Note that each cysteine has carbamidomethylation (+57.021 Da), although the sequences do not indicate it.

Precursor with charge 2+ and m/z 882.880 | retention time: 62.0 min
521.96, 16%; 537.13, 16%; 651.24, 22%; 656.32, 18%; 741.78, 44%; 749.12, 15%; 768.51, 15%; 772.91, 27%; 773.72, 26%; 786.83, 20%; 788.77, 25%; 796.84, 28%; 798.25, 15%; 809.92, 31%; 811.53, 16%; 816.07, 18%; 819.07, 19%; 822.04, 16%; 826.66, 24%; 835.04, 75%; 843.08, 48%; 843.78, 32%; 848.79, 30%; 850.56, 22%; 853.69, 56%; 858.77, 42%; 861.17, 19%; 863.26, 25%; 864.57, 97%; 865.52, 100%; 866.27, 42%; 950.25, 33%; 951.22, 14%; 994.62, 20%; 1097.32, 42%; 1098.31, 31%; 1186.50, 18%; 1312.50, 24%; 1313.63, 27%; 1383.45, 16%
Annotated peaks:
- y8, 950.25
- y9 +F, 1097.32
- y12 +SGA, 1312.50
- y13 +A, 1383.45
- b5-H2O, 521.96
- y8 isotope, 951.22
- y9 isotope, 1098.31
Putative peptide: MSYASGAFCEENLGTK (confidence 0.90)
Mods: only the fixed ones | Intensity explained: 14% | Bonds covered: 4 of 15 | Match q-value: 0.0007

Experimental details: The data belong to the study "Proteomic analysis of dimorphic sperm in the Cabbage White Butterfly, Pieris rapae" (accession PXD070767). Source organism: Pieris rapae rapae. Conditions of this sample: health: wild-caught adult male. The peptides come from proteins digested with trypsin. The spectra come from Orbitrap Fusion Lumos, and fragmentation was by CID. Expect fragment mass errors of up to 0.5 m/z.